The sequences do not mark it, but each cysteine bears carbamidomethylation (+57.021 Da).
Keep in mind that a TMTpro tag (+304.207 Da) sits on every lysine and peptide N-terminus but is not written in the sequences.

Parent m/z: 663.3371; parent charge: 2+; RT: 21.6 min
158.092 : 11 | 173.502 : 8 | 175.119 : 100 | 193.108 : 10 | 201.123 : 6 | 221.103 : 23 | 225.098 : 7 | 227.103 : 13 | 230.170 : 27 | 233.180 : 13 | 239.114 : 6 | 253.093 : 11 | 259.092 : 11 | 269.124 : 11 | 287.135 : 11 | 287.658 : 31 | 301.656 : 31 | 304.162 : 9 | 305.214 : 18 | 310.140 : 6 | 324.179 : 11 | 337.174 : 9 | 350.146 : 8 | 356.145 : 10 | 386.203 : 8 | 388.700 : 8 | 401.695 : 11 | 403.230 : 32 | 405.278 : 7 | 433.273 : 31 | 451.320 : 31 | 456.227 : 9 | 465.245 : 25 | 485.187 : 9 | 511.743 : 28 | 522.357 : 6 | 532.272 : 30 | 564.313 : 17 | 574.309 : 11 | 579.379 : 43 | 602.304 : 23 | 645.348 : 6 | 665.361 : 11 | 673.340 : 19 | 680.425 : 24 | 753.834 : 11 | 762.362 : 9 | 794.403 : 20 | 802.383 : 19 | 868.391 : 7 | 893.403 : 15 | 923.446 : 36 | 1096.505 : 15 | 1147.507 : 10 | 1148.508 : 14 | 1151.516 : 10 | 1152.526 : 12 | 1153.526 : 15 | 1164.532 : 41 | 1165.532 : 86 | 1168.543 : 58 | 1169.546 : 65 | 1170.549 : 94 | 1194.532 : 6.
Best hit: QMTEEVER
Confidence: 99%
Precursor error: -1.6 ppm | Intensity explained: 27% | Backbone bonds with an ion: 7 of 7 | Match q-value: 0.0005 | Source protein: Mitofusin-2 (Mfn2, Q8R500) | Residues: 421-428 | Species: Rattus norvegicus | Precursor neutral mass: 1324.660 Da
Annotation: y1-17 = 158.09; y1 = 175.12; y2-17 = 287.14; y2 = 304.16; cleaved tag = 305.21; y3-17 = 386.20; y3 = 403.23; a1 = 405.28; b1 = 433.27; y4 = 532.27; b2 = 564.31; b3 = 665.36; y6 = 762.36; b4 = 794.40; y7 = 893.40; b5 = 923.45

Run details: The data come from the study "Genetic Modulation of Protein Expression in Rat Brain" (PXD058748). Species: Rattus norvegicus. Whole brain lysed in urea, Lys-C and trypsin digestion, 11-plex or 16-plex TMT labelling, offline basic reversed-phase fractionation, acidic LC-MS/MS on Orbitrap Fusion. The proteins had been digested by trypsin. For these measurements the instrument was Orbitrap Fusion and fragmentation was done by HCD.